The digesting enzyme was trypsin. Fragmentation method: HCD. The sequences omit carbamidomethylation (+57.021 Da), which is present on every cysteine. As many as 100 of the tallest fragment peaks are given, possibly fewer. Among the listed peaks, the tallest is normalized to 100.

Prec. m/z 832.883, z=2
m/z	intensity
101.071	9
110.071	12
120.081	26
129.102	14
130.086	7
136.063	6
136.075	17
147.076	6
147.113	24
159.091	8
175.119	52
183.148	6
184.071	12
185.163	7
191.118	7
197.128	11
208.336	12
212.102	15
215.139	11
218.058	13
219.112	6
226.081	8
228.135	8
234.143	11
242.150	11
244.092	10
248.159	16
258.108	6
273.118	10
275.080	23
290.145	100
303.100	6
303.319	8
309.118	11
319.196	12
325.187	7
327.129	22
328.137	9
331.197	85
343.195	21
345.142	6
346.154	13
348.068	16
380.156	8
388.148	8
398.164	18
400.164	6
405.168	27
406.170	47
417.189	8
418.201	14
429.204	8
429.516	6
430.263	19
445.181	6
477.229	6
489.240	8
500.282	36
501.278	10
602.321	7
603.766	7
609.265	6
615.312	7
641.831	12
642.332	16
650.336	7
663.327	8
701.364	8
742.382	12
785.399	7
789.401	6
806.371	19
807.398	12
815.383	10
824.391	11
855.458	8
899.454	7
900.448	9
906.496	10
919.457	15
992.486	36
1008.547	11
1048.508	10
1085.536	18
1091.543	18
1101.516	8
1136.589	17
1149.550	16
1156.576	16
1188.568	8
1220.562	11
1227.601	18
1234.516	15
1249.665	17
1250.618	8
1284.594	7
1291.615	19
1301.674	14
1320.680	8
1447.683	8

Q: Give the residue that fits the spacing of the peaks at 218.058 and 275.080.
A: Spacing 57.022 -> glycine (G), residue mass 57.021.

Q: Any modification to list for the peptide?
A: Yes, the peptide is modified: oxidation on M11.

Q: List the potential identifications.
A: GCGVAATELGM[+15.9949]LAGADR
Est. probability: 90%
Next best: nothing close

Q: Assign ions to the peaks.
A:
ion	m/z
y(1) +R	175.119
y(2) +D	290.145
y(4) +GA	418.201
y(5) +A	489.240
y(6) +L	602.321
y(8) +GM[+15.9949]	806.371
y(9) +L	919.457
y(10) +E	1048.508
y(11) +T	1149.550
y(13) +AA	1291.615
b(2) +GC	218.058
b(3) +G	275.080
b(5) +VA	445.181
y(2)-NH3	273.118
y(8)-CH4SO	742.382
y(9)-CH4SO	855.458
a(5)	417.189
precursor-NH3^2	824.391
int(GVA)	228.135
int(VAA)	242.150
int(GAD)	244.092
int(VAAT)	343.195

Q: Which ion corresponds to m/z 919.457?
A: It is y(9) at m/z 919.457: the last 9 residues (LGMLAGADR), charge 1+.

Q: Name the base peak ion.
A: Ion: y(2). m/z: 290.145. Corresponds to the last 2 residues (DR), charge 1+.

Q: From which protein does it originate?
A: 2-isopropylmalate synthase (LEU4, Q5AB86, Candida albicans), residues 272 to 288.